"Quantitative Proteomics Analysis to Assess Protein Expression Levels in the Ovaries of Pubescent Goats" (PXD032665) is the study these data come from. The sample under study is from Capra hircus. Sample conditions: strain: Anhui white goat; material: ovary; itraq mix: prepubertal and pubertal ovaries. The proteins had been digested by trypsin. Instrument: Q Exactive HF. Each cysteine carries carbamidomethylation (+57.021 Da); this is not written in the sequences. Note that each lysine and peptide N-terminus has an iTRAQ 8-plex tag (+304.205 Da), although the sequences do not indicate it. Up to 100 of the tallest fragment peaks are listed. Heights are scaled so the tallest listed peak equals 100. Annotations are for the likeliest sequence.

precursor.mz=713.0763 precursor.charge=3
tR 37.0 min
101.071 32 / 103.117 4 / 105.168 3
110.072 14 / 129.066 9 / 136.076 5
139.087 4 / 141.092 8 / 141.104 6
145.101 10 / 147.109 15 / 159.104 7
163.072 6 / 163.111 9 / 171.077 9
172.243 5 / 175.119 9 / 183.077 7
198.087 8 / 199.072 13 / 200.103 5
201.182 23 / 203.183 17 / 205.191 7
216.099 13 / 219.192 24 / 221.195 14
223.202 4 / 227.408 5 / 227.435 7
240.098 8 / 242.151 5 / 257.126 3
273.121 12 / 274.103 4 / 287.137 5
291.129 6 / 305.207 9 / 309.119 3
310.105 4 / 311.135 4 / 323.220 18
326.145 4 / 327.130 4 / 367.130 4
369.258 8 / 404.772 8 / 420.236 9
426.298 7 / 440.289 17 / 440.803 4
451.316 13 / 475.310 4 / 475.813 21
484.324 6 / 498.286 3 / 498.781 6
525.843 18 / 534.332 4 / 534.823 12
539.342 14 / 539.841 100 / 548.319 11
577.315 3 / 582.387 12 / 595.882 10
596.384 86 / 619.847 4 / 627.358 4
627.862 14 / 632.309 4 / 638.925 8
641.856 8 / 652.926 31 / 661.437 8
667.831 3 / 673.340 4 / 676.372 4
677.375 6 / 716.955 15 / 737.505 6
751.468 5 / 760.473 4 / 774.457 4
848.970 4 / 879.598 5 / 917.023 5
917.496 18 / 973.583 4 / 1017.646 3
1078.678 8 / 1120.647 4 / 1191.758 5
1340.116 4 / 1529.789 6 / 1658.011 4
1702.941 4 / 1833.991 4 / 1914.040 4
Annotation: 101.071 is Imm-Q, 163.072 is y2, 273.121 is y3-H2O, 274.103 is y3-NH3, 291.129 is y3, 369.258 is b1++, 404.772 is b2++, 475.813 is b4++, 539.841 is b5++, 596.384 is b6++, 652.926 is b7++, 716.955 is b8++, 737.505 is b1, 751.468 is b9-H2O++, 760.473 is b9++, 1078.678 is b5, 1191.758 is b6
Putative peptide: KAAAQLLQSQAQQSG
Chance of being right: 0.99
Mods: only the fixed ones | Mass error: -1.9 ppm | Intensity explained: 37% | Protein: Septin 11 (SEPTIN11, A0A8C2QRR2) | Precursor neutral mass: 2136.207 Da | Stretches of unproven order: Q10-Q12, S14-G15